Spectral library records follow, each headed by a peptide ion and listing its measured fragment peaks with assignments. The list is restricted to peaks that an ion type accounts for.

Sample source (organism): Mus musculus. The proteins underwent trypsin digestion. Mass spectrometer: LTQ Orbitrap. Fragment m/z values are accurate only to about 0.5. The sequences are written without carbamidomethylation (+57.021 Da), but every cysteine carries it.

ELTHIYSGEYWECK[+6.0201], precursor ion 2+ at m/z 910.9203
313.26	16	y2
463.31	12	b4-H2O
481.24	9	b4
566.16	4	a5
576.20	17	b5-H2O
594.22	20	b5
628.18	8	y4
730.26	3	y11-H2O++
739.43	33	y11++ or b6-H2O
757.30	9	b6
789.75	21	y12++
791.36	11	y5
826.30	6	b7-H2O
844.54	4	b7
846.34	5	y13++
901.72	100	parent-H2O++
977.31	18	y7
1012.56	8	b9-H2O
1030.17	10	b9
1064.30	32	y8
1065.23	10	y8 13C
1165.49	3	a10
1175.43	4	b10-H2O
1193.41	4	b10
1194.24	4	b10 13C
1227.27	97	y9
1228.36	34	y9 13C
1340.42	28	y10
1341.37	9	y10 13C
1361.38	4	b11-H2O
1490.40	17	b12-H2O
1491.56	9	b12-H2O 13C
1508.58	10	b12
1509.45	8	b12 13C
1668.47	9	b13
Probability: 0.99